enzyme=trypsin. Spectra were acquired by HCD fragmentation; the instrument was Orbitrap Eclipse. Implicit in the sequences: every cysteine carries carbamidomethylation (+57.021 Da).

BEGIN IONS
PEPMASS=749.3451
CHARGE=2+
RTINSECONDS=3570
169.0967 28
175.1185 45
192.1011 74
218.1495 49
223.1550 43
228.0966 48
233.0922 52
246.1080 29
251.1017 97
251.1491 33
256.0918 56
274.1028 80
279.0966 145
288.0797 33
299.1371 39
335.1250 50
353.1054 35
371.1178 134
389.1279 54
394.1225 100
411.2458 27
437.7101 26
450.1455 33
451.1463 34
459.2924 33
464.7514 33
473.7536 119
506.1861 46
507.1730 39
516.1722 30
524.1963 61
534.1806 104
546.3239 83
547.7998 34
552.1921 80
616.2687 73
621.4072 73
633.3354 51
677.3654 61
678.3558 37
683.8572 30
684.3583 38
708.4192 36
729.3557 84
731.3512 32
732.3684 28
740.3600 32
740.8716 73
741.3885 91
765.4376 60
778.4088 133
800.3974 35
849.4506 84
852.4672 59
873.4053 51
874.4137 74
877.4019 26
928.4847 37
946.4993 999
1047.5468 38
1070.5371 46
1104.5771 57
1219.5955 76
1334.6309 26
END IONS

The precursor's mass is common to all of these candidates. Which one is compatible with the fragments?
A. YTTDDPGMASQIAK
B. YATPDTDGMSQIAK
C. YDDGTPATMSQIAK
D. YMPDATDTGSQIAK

Answer: C (YDDGTPATMSQIAK). Totals of matched b and y ions: 4 for A, 5 for B, 16 for C and 4 for D.

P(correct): 99%
Labelled peaks: {"169.10": "internal PA", "218.15": "y2+", "251.10": "a2+", "256.09": "internal DGT-H2O", "274.10": "internal DGT", "279.10": "b2+", "288.08": "internal DDG", "389.13": "internal DDGT", "394.12": "b3+", "451.15": "b4+", "459.29": "y4+", "464.75": "y9-H2O++", "473.75": "y9++", "524.20": "a5+", "534.18": "b5-H2O+", "546.32": "y5+", "552.19": "b5+", "677.37": "y6+", "778.41": "y7+", "849.45": "y8+", "928.48": "y9-H2O+", "946.50": "y9+", "1047.55": "y10+", "1104.58": "y11+", "1219.60": "y12+", "1334.63": "y13+"}